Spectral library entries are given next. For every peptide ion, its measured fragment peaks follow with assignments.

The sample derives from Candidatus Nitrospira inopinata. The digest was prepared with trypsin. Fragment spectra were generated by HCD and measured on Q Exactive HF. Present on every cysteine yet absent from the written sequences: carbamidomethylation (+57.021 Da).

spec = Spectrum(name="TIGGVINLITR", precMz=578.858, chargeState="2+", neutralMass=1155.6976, data=[(84.045, 5), (84.082, 3), (86.097, 31, "imm. L/I"), (87.045, 2), (89.060, 2), (101.072, 10), (104.053, 7), (104.727, 3), (110.072, 3), (112.087, 2, "imm. R-NH3"), (116.071, 3), (118.033, 3), (120.081, 3), (127.087, 4), (129.103, 3), (133.086, 1), (136.076, 2), (142.123, 3), (143.118, 5, "IG-CO internal"), (157.134, 2), (169.134, 2), (171.113, 2, "IG internal"), (172.116, 5), (175.119, 11, "y1"), (185.165, 2), (187.145, 100, "a2"), (214.119, 2, "GGV internal"), (214.851, 2), (215.140, 13, "b2"), (217.137, 12), (228.135, 5, "IN internal"), (245.133, 2), (251.646, 3), (272.159, 1, "b3"), (276.167, 3, "y2"), (297.156, 2), (299.208, 2), (311.143, 3), (327.203, 3, "VIN internal"), (329.183, 3, "b4"), (389.252, 2, "y3"), (400.256, 2), (410.241, 2, "b5-H2O"), (474.756, 9), (491.580, 2), (502.286, 3), (502.336, 2, "y4"), (511.274, 2), (532.268, 3), (537.303, 2), (554.330, 2), (581.801, 2), (616.379, 9, "y5"), (617.321, 5), (624.380, 2), (681.842, 5), (729.463, 16, "y6"), (737.360, 5), (745.872, 4), (802.415, 2), (828.530, 3, "y7"), (885.553, 6, "y8"), (925.546, 2, "y9-NH3"), (942.574, 78, "y9")])
P(correct): 0.99